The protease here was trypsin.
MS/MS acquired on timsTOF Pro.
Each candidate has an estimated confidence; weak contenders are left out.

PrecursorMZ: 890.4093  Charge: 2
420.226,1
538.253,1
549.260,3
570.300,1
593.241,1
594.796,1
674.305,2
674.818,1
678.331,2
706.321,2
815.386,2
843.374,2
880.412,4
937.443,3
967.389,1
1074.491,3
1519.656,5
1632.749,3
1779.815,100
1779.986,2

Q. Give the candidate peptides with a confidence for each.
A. FIGDC[Carbamidomethyl]LHGMSLEGTSR (confidence 0.99)

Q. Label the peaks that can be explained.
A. parent = 1779.815; y14 = 1519.656; y8 = 880.412; y9 = 937.443; y15 = 1632.749; y10 = 1074.491; y5 = 549.260; a7 = 815.386; y12++ = 674.305; b6 = 706.321; b7 = 843.374; y4 = 420.226; b5 = 593.241

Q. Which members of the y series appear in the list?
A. y4, y5, y8, y9, y10, y12, y14 and y15.

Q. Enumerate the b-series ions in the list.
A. b5, b6 and b7.

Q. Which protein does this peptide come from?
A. Two-component response regulator (CCNA_02783, A0A0H3CD37), residues 334 to 349.

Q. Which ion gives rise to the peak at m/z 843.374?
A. Ion b7 is the peak at m/z 843.374: the first 7 residues (FIGDCLH), charge 1+.